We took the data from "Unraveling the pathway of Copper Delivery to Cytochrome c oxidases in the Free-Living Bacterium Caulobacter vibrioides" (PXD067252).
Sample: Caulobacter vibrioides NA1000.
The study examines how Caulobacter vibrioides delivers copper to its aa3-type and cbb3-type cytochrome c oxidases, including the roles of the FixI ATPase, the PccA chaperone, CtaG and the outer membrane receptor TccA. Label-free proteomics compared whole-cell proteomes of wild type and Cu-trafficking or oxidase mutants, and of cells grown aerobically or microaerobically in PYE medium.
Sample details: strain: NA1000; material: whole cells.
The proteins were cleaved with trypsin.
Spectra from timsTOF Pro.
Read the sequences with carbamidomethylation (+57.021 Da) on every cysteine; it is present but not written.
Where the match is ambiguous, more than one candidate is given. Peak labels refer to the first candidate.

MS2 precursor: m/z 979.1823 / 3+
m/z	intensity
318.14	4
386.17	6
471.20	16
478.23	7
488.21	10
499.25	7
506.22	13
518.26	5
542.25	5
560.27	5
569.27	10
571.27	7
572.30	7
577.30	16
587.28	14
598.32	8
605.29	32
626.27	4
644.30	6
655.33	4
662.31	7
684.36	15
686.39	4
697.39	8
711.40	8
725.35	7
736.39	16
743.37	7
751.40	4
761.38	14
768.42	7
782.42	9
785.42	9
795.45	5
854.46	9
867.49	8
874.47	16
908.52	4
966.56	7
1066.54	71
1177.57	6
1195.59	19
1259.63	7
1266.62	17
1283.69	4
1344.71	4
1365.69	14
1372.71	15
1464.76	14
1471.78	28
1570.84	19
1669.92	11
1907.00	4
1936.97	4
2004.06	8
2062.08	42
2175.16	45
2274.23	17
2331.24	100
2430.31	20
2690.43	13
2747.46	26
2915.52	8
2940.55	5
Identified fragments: [(318.14, "int. GPY"), (386.17, "int. GVND"), (478.23, "a5"), (488.21, "b5-H2O"), (506.22, "b5"), (571.27, "y4"), (577.30, "a6"), (587.28, "b6-H2O"), (605.29, "b6"), (644.30, "b7-H2O"), (662.31, "b7"), (684.36, "y5"), (743.37, "b8-H2O"), (761.38, "b8"), (782.42, "y14^2+"), (854.46, "y7"), (874.47, "b9"), (1066.54, "y9"), (1177.57, "y10-H2O"), (1195.59, "y10"), (1259.63, "b13"), (1266.62, "y11"), (1344.71, "a14"), (1365.69, "y12"), (1372.71, "b14"), (1464.76, "y13"), (1471.78, "b15"), (1570.84, "b16"), (1669.92, "b17"), (2062.08, "y19"), (2175.16, "y20"), (2274.23, "y21"), (2331.24, "y22"), (2430.31, "y23"), (2690.43, "y25"), (2747.46, "y26")]
Putative peptide: STGPYVGVIGVNDIVVVAEPDAVLVCHR
Conf.: very strong
Other possibilities: none
Calculated monoisotopic mass: 2934.5273 Da
Error: -0.8 ppm
Matched intensity: 78%
Bonds covered: 17 of 27
Measured neutral mass: 2934.525 Da
Order taken from the database: S1-T2, P4-Y5, G10-D13, P20-D21, A22-V23, V25-R28